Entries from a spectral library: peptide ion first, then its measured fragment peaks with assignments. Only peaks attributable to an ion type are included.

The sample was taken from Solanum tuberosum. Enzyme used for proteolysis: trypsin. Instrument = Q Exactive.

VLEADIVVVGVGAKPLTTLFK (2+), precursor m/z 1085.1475
(120.0819, 0.400)[imm. F] (147.1105, 0.389)[y1] (228.1362, 0.269)[int VGA] (285.1571, 0.479)[int GVGA] (294.1803, 0.354)[y2]
(300.1530, 0.228)[int ADI] (316.1159, 0.297)[int EAD] (328.1848, 0.250)[int DIV] (342.1977, 0.292)[b3] (399.2252, 0.266)[int ADIV]
(413.2357, 0.246)[b4] (429.1988, 0.437)[int LEAD] (510.2547, 0.359)[b5-H2O] (528.2676, 1.000)[b5] (641.3513, 0.627)[b6]
(740.4192, 0.469)[b7] (819.4977, 0.683)[y7] (839.4906, 0.211)[b8] (1075.6519, 0.364)[y10] (1231.7419, 0.629)[y12]
(1330.8146, 0.367)[y13] (1429.8833, 0.290)[y14]
Reliability: very high

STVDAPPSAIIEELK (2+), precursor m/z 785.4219
(147.1107, 0.302)[y1] (161.0928, 0.194)[a2] (189.0877, 0.433)[b2] (270.1432, 0.359)[b3-H2O] (353.1828, 0.137)[int APPS]
(403.1832, 0.226)[b4] (456.2095, 0.176)[b5-H2O] (466.2657, 0.227)[int PPSAI] (500.2896, 0.114)[y9++] (518.2835, 0.109)[y4]
(548.8165, 0.560)[y10++] (579.3533, 0.154)[int PPSAII] (631.3657, 0.141)[y5] (999.5720, 0.330)[y9] (1096.6255, 1.000)[y10]
(1167.6647, 0.103)[y11] (1282.6890, 0.121)[y12]
Reliability: very high

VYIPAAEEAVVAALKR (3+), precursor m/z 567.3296
(102.0559, 0.050)[imm. E] (136.0766, 0.708)[imm. Y] (141.1030, 0.300)[int PA-CO] (169.0984, 0.392)[int PA] (171.1136, 0.079)[int AV]
(175.1188, 0.214)[y1] (200.1387, 0.036)[y3-NH3++] (235.1448, 1.000)[a2] (240.1346, 0.264)[int PAA] (242.1479, 0.030)[int VAA]
(263.1397, 0.880)[b2] (303.2140, 0.044)[y2] (330.1317, 0.075)[int AEE] (369.1774, 0.181)[int PAAE] (401.1664, 0.046)[int AAEE]
(416.2990, 0.052)[y3] (487.3354, 0.115)[y4] (498.2203, 0.107)[int PAAEE] (558.3728, 0.262)[y5] (569.2569, 0.156)[int PAAEEA]
(657.4399, 0.321)[y6] (662.8813, 0.159)[y13++] (756.5083, 0.208)[y7] (827.5460, 0.235)[y8] (956.5886, 0.194)[y9]
(1085.6306, 0.121)[y10] (1156.6682, 0.159)[y11] (1227.7065, 0.085)[y12]
Reliability: very high